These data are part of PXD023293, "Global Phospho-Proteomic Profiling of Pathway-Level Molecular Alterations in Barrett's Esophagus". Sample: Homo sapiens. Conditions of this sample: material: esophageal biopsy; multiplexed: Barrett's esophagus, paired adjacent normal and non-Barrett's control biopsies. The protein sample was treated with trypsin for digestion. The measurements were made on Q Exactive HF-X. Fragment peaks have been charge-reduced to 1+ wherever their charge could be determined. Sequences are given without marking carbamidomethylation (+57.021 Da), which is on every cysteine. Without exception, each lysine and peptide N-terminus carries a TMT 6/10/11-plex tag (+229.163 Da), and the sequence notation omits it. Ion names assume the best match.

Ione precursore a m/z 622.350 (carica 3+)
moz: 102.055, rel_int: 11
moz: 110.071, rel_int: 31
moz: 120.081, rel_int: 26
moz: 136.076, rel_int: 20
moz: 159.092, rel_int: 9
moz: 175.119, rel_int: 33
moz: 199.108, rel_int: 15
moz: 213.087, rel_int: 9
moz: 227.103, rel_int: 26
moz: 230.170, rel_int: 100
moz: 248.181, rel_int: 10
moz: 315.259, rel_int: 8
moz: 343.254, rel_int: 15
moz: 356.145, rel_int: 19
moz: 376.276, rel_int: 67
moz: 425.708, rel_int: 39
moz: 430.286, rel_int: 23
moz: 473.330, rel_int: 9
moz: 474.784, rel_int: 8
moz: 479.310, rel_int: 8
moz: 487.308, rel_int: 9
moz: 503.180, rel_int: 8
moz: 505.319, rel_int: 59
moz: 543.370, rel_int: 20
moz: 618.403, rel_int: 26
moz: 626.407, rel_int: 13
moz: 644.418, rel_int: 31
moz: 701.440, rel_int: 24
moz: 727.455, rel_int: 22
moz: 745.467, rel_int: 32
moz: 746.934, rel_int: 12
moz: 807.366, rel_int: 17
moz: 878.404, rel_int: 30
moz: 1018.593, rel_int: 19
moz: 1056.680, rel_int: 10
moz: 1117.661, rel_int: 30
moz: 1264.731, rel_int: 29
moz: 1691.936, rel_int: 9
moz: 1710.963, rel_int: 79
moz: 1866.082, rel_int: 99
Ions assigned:
y(1): 376.276
y(2): 505.319
y(3): 618.403
b(1): 343.254
b(2): 430.286
b(3): 543.370
b(4): 644.418
b(5): 745.467
y(2)-H2O: 487.308
y(4)-CH4SO: 701.440
b(4)-H2O: 626.407
b(5)-H2O: 727.455
a(1): 315.259
internal PEE: 356.145
internal PEEM(ox): 503.180
imm. E: 102.055
whole tag: 230.170
Best candidate: LSITTPEEM(ox)IEK - moderate or LSITTP(ox)EEMIEK - very weak
Source protein: Coxsackievirus and adenovirus receptor (CXADR, P78310)
Neutral mass: 1864.028 Da